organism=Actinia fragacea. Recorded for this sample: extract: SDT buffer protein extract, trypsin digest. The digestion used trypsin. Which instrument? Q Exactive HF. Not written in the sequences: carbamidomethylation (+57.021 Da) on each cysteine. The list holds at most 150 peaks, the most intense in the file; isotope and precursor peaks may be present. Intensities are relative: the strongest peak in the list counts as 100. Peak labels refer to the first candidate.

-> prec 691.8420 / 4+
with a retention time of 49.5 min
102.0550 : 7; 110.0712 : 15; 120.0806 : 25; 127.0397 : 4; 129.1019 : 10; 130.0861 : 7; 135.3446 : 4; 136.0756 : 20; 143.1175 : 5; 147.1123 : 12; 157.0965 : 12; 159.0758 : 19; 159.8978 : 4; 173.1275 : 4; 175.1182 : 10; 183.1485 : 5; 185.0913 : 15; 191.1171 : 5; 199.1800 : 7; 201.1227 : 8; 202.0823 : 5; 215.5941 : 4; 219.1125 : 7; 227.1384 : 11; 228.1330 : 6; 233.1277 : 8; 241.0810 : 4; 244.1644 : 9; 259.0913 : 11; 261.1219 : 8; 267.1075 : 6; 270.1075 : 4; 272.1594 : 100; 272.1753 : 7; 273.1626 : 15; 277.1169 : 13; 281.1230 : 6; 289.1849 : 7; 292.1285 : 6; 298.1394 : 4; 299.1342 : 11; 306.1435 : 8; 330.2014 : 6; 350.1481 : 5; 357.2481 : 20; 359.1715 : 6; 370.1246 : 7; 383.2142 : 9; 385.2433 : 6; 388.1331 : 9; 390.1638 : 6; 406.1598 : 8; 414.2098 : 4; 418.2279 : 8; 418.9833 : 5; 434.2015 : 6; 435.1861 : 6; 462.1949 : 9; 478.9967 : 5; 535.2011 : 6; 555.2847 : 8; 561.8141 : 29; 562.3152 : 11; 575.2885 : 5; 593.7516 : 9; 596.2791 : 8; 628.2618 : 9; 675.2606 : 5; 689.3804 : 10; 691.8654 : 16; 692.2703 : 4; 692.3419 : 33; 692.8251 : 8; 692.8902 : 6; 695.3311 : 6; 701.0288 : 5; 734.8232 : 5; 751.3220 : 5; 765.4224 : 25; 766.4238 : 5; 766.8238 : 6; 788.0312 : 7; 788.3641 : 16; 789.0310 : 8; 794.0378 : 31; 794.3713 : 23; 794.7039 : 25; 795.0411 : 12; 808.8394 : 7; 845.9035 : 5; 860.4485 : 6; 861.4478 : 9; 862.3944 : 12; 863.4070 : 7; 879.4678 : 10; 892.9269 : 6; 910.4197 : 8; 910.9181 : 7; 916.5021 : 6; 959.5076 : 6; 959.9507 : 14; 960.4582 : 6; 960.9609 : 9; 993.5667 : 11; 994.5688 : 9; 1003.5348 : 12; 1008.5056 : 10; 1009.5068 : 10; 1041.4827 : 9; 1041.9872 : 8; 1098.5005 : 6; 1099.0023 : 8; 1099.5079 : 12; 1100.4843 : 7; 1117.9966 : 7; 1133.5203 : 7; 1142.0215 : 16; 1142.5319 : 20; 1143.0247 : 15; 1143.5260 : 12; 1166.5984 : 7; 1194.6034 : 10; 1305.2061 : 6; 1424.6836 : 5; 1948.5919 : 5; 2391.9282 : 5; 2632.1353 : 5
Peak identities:
m/z 102.0550: E immonium
m/z 110.0712: H immonium
m/z 129.1019: y1-H2O
m/z 130.0861: y1-NH3
m/z 136.0756: Y immonium
m/z 147.1123: y1
m/z 157.0965: int(PS-CO)
m/z 159.0758: b2
m/z 185.0913: int(PS)
m/z 201.1227: y2-NH3
m/z 202.0823: int(SN)
m/z 241.0810: int(EE-H2O)
m/z 244.1644: a3
m/z 259.0913: int(EE)
m/z 267.1075: int(EH)
m/z 272.1594: b3
m/z 273.1626: b3 13C
m/z 281.1230: int(PSN-H2O)
m/z 289.1849: y3
m/z 299.1342: int(PSN)
m/z 357.2481: a4
m/z 383.2142: y7^2+
m/z 385.2433: b4
m/z 418.2279: y4
m/z 462.1949: int(PSNY)
m/z 555.2847: y5
m/z 765.4224: y7
m/z 766.4238: y7 13C
m/z 794.0378: y21^3+
m/z 794.3713: y21^3+ 13C
m/z 794.7039: y21^3+ 13C2
m/z 795.0411: y21^3+ 13C3
m/z 845.9035: y15^2+
m/z 861.4478: y8-H2O
m/z 879.4678: y8
m/z 910.4197: y16^2+
m/z 910.9181: y16^2+ 13C
m/z 959.9507: y17^2+
m/z 960.4582: y17^2+ 13C
m/z 960.9609: y17^2+ 13C2
m/z 1008.5056: y9
m/z 1009.5068: y9 13C
m/z 1041.4827: y18^2+
m/z 1041.9872: y18^2+ 13C
m/z 1098.5005: y19^2+
m/z 1099.0023: y19^2+ 13C
m/z 1099.5079: y19^2+ 13C2
m/z 1133.5203: y20-NH3^2+
m/z 1142.0215: y20^2+
m/z 1142.5319: y20^2+ 13C
m/z 1143.0247: y20^2+ 13C2
m/z 1143.5260: y20^2+ 13C3
m/z 1194.6034: y11
m/z 1424.6836: y13
Peptide candidates:
#1 TGLIPSNYVEEHTESVENPLHEAAK (prob. 0.99)
Modifications: none
Monoisotopic mass: 2763.3352 Da
Intensity explained: 55%
Bonds covered: 18 of 24